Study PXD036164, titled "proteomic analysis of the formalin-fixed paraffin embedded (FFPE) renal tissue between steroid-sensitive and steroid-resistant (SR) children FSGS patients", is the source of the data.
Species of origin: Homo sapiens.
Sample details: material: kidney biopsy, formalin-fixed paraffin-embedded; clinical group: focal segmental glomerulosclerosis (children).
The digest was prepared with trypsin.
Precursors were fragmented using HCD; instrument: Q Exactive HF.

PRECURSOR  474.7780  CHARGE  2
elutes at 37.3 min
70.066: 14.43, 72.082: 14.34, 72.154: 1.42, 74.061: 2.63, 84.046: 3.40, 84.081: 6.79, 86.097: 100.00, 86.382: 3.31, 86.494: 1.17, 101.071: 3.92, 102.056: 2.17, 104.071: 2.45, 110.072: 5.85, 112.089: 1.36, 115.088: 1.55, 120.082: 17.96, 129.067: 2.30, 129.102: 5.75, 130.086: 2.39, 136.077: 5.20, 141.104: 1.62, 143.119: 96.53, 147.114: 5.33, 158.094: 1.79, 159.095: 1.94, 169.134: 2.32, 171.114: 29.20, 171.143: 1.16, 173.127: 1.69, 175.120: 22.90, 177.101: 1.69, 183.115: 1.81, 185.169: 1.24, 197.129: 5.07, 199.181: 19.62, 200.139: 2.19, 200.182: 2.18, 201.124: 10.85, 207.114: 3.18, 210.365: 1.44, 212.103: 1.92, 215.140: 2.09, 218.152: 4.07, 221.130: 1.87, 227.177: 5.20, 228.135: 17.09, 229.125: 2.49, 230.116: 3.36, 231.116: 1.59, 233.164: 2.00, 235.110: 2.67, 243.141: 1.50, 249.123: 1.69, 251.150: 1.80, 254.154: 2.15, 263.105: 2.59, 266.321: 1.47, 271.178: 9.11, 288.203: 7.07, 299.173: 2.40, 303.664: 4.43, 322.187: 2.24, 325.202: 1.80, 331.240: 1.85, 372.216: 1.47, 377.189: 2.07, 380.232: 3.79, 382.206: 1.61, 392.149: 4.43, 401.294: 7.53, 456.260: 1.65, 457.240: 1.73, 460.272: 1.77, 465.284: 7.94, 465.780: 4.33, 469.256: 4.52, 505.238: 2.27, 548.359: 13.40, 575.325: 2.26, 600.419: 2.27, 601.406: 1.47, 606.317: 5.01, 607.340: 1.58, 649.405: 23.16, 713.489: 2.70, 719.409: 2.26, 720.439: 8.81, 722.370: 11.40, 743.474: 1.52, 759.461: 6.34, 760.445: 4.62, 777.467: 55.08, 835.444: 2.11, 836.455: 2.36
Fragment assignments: 147.114 is y1; 218.152 is y2; 331.240 is y3; 460.272 is y4; 722.370 is y6; 835.444 is y7; 227.177 is b2; 129.102 is y1-H2O; 130.086 is y1-NH3; 200.139 is y2-H2O; 201.124 is y2-NH3; 199.181 is a2; 465.780 is p-H2O++; 392.149 is int. FDE; 84.046 is imm(E-H2O); 84.081 is imm(K-NH3); 86.097 is imm(L/I); 102.056 is imm(E); 120.082 is imm(F); 200.182 is a2 iso1
Top hit: LLFDEIAK (confident)
Mods: none
Intensity explained: 31%
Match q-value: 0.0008
Taxon: Homo sapiens
Precursor neutral mass: 947.541 Da
Residues whose order the peaks leave open: F3-D4
Another precursor seems to contribute: GLGATFILR/2 at m/z 474.29, with 171.114 is b2; 175.120 is y1; 228.135 is b3; 288.203 is y2; 299.173 is b4; 548.359 is y4; 649.405 is y5; 720.439 is y6; 777.467 is y7